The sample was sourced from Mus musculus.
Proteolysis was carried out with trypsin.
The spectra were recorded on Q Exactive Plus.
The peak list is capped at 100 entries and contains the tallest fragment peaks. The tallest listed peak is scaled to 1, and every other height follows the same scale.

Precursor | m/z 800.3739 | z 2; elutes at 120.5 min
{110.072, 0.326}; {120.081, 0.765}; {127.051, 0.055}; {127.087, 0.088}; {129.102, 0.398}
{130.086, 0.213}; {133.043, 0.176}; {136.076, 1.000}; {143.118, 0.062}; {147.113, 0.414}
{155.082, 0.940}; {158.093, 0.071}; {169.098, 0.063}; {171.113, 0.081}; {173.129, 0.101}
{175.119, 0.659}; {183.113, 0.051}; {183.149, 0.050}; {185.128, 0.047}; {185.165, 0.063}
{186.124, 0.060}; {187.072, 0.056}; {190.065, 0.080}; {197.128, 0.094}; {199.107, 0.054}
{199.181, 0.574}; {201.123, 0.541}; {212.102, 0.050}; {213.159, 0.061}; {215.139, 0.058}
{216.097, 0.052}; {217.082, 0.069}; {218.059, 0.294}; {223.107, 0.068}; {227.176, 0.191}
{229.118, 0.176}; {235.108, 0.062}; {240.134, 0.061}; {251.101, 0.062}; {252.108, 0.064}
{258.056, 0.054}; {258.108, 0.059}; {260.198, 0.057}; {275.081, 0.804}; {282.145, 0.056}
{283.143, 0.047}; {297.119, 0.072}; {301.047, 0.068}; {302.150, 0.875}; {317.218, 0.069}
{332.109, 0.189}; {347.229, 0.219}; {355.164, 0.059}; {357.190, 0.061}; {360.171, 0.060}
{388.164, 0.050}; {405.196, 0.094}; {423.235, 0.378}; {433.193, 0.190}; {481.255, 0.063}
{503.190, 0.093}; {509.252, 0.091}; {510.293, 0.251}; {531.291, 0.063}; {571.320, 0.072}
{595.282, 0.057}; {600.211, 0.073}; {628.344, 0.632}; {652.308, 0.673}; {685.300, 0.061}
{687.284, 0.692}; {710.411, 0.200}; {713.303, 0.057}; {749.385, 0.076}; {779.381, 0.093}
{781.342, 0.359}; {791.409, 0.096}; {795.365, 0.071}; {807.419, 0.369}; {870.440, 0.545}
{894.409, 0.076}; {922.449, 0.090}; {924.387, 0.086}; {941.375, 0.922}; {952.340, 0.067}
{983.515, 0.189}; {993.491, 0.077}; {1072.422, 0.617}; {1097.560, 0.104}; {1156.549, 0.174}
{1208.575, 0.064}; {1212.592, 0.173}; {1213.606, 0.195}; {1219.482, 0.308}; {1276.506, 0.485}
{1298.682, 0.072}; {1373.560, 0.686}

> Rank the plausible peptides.
C[Carbamidomethyl]GGLDNIC[Carbamidomethyl]SIYSLK
Probability: 99%

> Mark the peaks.
129.10 (y1-H2O); 130.09 (y1-NH3); 133.04 (a1); 136.08 (immonium Y); 147.11 (y1); 190.07 (a2); 218.06 (b2); 260.20 (y2); 275.08 (b3); 347.23 (y3); 360.17 (a4); 388.16 (b4); 503.19 (b5); 510.29 (y4); 600.21 (b6-NH3); 710.41 (y6); 870.44 (y7); 983.52 (y8); 1097.56 (y9); 1212.59 (y10); 1213.61 (y10 isotope)

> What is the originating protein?
Guanine nucleotide-binding protein G(I)/G(S)/G(T) subunit beta-2 (Gnb2, P62880), residues 114 to 127.

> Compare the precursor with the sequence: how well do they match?
m/z (calc) = 800.3789; error = -6.3 ppm.